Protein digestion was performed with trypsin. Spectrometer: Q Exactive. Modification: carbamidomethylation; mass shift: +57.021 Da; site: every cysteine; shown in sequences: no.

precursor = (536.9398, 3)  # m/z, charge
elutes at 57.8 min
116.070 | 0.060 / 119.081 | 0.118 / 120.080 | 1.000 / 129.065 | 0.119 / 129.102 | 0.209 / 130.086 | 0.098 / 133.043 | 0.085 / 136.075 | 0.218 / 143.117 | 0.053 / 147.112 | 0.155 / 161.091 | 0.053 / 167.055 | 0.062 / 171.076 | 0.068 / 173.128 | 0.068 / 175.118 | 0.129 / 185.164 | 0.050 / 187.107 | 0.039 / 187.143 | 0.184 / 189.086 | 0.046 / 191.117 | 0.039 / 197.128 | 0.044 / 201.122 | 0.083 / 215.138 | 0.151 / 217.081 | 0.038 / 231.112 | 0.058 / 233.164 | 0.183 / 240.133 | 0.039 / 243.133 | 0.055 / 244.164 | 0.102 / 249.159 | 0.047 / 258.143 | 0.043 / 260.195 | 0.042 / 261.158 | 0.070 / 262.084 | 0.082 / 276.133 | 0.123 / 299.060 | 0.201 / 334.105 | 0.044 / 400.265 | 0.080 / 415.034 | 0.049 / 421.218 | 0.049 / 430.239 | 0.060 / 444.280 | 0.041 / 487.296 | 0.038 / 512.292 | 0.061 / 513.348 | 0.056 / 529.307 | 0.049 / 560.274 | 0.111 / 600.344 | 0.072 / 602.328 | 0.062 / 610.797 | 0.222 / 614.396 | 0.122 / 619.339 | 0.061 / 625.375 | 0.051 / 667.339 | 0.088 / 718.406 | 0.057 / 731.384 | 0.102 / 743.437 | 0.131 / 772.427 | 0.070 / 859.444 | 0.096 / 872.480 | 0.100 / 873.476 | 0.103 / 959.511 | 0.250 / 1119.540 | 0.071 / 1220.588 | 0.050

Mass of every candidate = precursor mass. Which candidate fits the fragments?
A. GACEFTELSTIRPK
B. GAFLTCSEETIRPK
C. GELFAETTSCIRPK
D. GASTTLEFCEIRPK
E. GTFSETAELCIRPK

Best fit: B
Looking at matched b and y ions, we get 6 for A, 15 for B, 4 for C, 5 for D and 4 for E.

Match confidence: very strong, 99%
Fragment matches: 120.080 [Imm-F], 129.065 [b2], 129.102 [y1-H2O], 130.086 [y1-NH3], 133.043 [Imm-C(cam)], 147.112 [y1], 187.143 [internal LT-CO], 189.086 [internal SE-CO], 197.128 [internal LT-H2O], 215.138 [internal LT], 217.081 [internal SE], 233.164 [internal FL-CO], 244.164 [y2], 261.158 [internal FL], 262.084 [internal TC], 276.133 [b3], 400.265 [y3], 513.348 [y4], 560.274 [y9++], 610.797 [y10++], 614.396 [y5], 667.339 [y11++], 743.437 [y6], 872.480 [y7], 873.476 [y7 iso1], 959.511 [y8], 1119.540 [y9], 1220.588 [y10]